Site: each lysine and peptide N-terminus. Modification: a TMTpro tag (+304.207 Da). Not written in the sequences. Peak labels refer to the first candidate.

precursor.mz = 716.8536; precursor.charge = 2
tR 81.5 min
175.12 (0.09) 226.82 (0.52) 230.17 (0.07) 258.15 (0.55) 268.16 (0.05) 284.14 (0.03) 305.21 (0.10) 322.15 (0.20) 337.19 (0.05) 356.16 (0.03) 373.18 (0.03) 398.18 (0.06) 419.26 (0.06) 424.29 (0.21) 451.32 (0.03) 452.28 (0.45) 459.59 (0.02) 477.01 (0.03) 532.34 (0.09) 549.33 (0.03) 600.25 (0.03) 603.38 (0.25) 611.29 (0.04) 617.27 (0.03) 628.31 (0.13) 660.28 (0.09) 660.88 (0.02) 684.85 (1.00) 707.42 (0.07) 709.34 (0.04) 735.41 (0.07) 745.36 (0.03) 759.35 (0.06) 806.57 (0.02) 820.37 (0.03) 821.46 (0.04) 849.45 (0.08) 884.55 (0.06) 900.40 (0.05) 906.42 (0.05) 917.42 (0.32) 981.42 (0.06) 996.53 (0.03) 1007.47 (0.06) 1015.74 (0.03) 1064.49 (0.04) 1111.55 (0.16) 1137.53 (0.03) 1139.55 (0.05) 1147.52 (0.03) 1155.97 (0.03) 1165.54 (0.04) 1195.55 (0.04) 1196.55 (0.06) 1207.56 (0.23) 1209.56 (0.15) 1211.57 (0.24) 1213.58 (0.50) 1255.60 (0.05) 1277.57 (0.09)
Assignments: 175.12: y1; 258.15: y2-CH4SO; 305.21: tag ion; 322.15: y2; 373.18: y3-CH4SO; 398.18: internal PWN; 424.29: a1; 452.28: b1; 549.33: b2; 660.28: internal PWNFD; 684.85: prec-CH4SO++; 707.42: a3; 735.41: b3; 820.37: y6-CH4SO; 821.46: a4; 849.45: b4; 917.42: y7-CH4SO; 981.42: y7; 996.53: b5; 1111.55: b6
ID: FPWNFDM[Oxidation]R
Estimated probability: 99%
Modified residues: oxidation on M7
Calculated monoisotopic mass: 1431.6930 Da
Precursor error: -0.2 ppm
Matched intensity: 52%
Backbone bonds with an ion: 7 of 7
Residues whose order the peaks leave open: none
Probably mixed in: NLAIPAVSATFMPNNQR, 3+, precursor 716.72. Ions: 532.34: b2; 603.38: b3; 628.31: y5; 759.35: y6; 884.55: b6; 906.42: y7; 1007.47: y8; 1165.54: y10

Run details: The peptides come from proteins digested with trypsin. The measurements were made on Orbitrap Fusion Lumos.